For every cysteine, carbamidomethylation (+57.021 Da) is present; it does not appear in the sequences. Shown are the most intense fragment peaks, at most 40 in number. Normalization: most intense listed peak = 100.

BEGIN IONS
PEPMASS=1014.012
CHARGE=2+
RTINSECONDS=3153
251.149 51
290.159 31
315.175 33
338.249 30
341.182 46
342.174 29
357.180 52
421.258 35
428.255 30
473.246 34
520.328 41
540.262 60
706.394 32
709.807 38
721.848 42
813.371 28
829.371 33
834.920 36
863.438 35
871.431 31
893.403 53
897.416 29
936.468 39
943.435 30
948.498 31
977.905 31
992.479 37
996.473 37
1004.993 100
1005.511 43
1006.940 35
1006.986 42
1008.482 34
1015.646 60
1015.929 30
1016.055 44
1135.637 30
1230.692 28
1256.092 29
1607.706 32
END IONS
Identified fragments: 473.246 -> y4, 948.498 -> y8, 251.149 -> b2, 421.258 -> b4, 520.328 -> b5, 706.394 -> b7, 540.262 -> b10²⁺, 834.920 -> b15²⁺, 342.174 -> y3-NH3, 936.468 -> y17-H2O²⁺, 290.159 -> b3-H2O, 1004.993 -> prec-H2O²⁺, 1005.511 -> prec-NH3²⁺
ID: HLGIVGECNVQYALNPSR
Conf.: fairly confident
PTMs: only the fixed ones | Backbone bonds with an ion: 7 of 17 | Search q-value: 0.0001 | Measured neutral mass: 2026.009 Da | Order not shown by the fragments: H1-L2, G3-I4, G6-E7, C8-V10, Q11-L14, P16-R18

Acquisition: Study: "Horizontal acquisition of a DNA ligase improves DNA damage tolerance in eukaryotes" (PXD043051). The sample derives from Adineta vaga. Conditions of this sample: material: whole animal soluble protein extract. Protease: trypsin. Data were collected on timsTOF Pro.